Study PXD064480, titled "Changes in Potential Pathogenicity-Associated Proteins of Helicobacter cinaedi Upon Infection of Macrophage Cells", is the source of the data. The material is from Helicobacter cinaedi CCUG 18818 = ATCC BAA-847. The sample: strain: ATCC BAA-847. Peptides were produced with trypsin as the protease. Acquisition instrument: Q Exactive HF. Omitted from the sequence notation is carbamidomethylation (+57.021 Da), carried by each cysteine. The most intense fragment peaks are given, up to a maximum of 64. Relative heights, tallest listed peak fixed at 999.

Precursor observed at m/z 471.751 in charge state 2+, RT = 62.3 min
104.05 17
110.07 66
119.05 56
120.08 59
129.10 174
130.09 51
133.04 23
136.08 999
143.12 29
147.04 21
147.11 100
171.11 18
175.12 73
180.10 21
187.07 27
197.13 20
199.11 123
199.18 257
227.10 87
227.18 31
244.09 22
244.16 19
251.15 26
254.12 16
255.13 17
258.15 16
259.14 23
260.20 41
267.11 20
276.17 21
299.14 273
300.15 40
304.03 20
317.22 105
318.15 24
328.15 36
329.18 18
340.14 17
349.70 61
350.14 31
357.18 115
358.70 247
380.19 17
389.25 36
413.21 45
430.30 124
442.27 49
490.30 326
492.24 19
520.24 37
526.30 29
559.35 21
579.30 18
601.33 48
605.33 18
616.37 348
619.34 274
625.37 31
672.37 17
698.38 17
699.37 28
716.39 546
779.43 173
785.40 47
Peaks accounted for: 147.11 = y1 +K; 260.20 = y2 +I; 317.22 = y3 +G; 430.30 = y4 +L; 559.35 = y5 +E; 616.37 = y6 +G; 779.43 = y7 +Y; 129.10 = y1-H2O; 130.09 = y1-NH3; 299.14 = a2; 350.14 = internal-YGE; 357.18 = internal-GELG; 136.08 = imm(Y)
Candidates, best first:
- YYGELGIK (confidence 0.99)
Calculated mass: 941.4858 Da
Share of listed intensity explained: 45%
Bond coverage: 7 of 7
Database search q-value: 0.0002
Source protein: UvrABC system protein B (uvrB, A0AAI8MHV7)
Position in protein: 467-474
Species: Helicobacter cinaedi